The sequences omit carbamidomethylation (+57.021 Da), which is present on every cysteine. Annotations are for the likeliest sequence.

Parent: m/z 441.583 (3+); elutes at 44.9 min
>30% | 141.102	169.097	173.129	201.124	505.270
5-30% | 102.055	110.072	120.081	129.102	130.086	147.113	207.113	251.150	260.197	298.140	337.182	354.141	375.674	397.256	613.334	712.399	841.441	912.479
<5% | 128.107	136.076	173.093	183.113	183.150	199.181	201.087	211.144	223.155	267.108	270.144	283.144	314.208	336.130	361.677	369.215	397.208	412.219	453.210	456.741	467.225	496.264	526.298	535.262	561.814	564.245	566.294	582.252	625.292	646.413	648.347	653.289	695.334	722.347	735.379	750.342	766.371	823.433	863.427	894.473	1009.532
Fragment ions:
* 102.055 = E immonium
* 110.072 = H immonium
* 129.102 = y1-H2O
* 130.086 = y1-NH3
* 141.102 = int PA-CO
* 147.113 = y1
* 169.097 = int PA
* 173.093 = int AE-CO
* 173.129 = a2
* 183.113 = b2-H2O
* 183.150 = int IP-CO
* 201.087 = int AE
* 201.124 = b2
* 211.144 = int IP
* 223.155 = int HL-CO
* 251.150 = int HL
* 260.197 = y2
* 267.108 = int EH
* 298.140 = int PAE
* 314.208 = b3
* 336.130 = int SEH-H2O
* 337.182 = y9^3
* 354.141 = int SEH
* 397.208 = int PAEV
* 397.256 = y3
* 412.219 = y7-H2O^2
* 453.210 = int VSEH
* 456.741 = y8^2
* 467.225 = int SEHL
* 496.264 = y9-H2O^2
* 505.270 = y9^2
* 526.298 = y4
* 561.814 = y10^2
* 613.334 = y5
* 712.399 = y6
* 823.433 = y7-H2O
* 841.441 = y7
* 894.473 = y8-H2O
* 912.479 = y8
* 1009.532 = y9
Top hit: SLIPAEVSEHLK, probability 99%
Modified residues: none | Molecular formula: C59H99N15O19 | Theoretical neutral mass: 1321.7242 Da

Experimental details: The digesting enzyme was trypsin. Ion dissociation was performed by HCD.